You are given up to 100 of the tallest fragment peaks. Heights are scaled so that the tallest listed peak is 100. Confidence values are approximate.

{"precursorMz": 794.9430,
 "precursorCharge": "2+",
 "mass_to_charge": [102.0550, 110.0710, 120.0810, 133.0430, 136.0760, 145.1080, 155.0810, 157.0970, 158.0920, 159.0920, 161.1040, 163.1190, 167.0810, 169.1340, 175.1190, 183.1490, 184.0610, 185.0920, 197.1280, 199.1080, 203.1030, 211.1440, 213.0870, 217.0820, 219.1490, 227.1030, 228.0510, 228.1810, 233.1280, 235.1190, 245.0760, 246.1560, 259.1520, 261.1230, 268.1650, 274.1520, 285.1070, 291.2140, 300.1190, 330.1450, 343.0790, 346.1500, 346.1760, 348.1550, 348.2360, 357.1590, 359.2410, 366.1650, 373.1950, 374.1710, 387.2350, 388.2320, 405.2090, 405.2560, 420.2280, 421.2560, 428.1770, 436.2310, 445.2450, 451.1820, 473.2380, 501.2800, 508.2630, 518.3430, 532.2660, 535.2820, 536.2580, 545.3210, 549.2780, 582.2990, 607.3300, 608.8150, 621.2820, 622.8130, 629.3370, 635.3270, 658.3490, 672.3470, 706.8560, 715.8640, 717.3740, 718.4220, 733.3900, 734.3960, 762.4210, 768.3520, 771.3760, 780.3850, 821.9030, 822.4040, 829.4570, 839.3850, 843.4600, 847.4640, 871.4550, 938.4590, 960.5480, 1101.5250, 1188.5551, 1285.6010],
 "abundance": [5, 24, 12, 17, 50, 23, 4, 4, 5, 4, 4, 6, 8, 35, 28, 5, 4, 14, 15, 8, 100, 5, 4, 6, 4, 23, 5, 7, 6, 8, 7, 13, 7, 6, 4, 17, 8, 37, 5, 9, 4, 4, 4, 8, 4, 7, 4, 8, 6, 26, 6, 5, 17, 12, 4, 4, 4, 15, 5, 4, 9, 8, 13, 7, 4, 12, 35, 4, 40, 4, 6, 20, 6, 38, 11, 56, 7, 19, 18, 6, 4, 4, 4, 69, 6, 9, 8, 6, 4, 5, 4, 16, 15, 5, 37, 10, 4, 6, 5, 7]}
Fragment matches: y1+ +K(+144.10) (291.2140), y2+ +N (405.2560), y3+ +L (518.3430), y5+ +AE (718.4220), y6+ +E (847.4640), y7+ +I (960.5480), b1+ +(+144.10)-E (274.1520), b2+ +L (387.2350), b3+ +N (501.2800), b4+ +Q (629.3370), b6+ +IE (871.4550), y2-NH3+ (388.2320), y6-H2O+ (829.4570), a1+ (246.1560), a2+ (359.2410), Imm-E (102.0550), intact tag (145.1080)
Proposed peptide: (+144.10)-ELNQIEAELNK(+144.10) [90%]
Chemical formula: C63[13C]6H117N17[15N]2O23
Monoisotopic mass: 1587.8712 Da
Precursor error: +0.2 ppm
Protein: Nucleoporin NUP188 (Nup188, Q6ZQH8)
Position in protein: 28-38
Species: Mus musculus
Neutral mass: 1587.871 Da
Residues whose order the peaks leave open: A7-E8

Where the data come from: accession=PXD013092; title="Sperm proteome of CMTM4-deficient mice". The sample was sourced from Mus musculus. Sample conditions: material: sperm; itraq mix: Cmtm4 knockout and wild type. Protease: trypsin. Analysis was carried out on Q Exactive.